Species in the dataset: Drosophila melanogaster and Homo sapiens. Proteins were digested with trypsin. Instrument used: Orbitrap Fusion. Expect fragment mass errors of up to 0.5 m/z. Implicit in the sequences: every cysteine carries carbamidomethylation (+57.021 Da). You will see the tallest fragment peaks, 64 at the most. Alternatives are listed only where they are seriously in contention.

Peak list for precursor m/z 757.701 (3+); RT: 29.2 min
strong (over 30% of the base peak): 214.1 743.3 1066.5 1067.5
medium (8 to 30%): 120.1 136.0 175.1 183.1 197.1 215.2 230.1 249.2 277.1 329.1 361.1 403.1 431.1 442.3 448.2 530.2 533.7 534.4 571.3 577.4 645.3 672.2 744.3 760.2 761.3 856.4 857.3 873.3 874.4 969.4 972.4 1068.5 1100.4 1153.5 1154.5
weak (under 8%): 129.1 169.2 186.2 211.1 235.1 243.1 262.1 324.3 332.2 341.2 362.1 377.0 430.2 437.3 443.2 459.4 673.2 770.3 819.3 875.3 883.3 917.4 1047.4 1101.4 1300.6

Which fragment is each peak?
175.1 (y1 +R); 230.1 (y3^2 +HF); 530.2 (y4 +A); 645.3 (y5 +D); 760.2 (y6 +D); 873.3 (y7 +L); 437.3 (y7^2); 972.4 (y8 +V); 1100.4 (y10 +GA); 819.3 (y15^2); 883.3 (y16^2 +Q); 277.1 (b2 +YL); 743.3 (y6-17); 856.4 (y7-17); 577.4 (b10-18^2); 120.1 (imm F); 136.0 (imm Y); 744.3 (y6-17 iso1); 761.3 (y6 iso1); 857.3 (y7-17 iso1); 874.4 (y7 iso1); 1101.4 (y10 iso1)

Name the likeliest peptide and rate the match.
YLTQQTMGTFGAVLDDAHFR
Assignment confidence: 0.99

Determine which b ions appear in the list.
b2.

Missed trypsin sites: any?
Count: 0.

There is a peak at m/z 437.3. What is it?
That's y7^2 at m/z 437.3, in other words the last 7 residues (LDDAHFR), charge 2+.